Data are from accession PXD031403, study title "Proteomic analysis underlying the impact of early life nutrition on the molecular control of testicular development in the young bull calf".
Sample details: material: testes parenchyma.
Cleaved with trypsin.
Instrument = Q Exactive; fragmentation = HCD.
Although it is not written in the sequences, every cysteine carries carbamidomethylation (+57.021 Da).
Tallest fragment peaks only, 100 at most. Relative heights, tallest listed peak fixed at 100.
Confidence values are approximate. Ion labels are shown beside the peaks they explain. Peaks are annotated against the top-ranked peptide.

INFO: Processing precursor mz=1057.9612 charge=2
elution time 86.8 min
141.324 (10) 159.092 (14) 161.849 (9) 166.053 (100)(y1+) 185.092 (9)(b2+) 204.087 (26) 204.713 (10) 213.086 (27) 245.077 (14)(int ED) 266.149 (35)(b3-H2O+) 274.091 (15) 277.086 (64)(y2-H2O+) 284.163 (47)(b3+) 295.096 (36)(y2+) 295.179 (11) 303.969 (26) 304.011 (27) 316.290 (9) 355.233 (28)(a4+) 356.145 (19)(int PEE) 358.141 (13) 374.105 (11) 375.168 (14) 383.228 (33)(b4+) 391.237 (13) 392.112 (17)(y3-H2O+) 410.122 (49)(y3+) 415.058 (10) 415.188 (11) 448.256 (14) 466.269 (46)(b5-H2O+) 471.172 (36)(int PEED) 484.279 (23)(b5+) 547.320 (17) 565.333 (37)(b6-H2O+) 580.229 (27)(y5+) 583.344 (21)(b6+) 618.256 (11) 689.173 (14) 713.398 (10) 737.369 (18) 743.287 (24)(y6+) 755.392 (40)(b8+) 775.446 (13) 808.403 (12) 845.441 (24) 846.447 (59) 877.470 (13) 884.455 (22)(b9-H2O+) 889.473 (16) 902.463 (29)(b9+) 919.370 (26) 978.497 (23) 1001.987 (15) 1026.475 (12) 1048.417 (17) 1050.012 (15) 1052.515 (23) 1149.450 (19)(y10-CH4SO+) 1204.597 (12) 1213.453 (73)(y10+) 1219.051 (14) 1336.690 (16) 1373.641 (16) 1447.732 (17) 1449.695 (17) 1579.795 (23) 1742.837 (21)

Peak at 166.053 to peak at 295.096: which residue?
Spacing 129.043 -> glutamate (E), residue mass 129.043.

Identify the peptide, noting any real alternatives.
PSVVTVGDFPEEDYGLDEM[+15.9949] (very strong)

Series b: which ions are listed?
b2, b3, b4, b5, b6, b8 and b9.

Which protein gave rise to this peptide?
Tubulin-folding cofactor B (TBCB, Q5E951), residues 226 to 244.

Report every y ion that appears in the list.
y1, y2, y3, y5, y6 and y10.

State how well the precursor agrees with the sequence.
Theoretical m/z = 1057.9592, thus error = +1.9 ppm.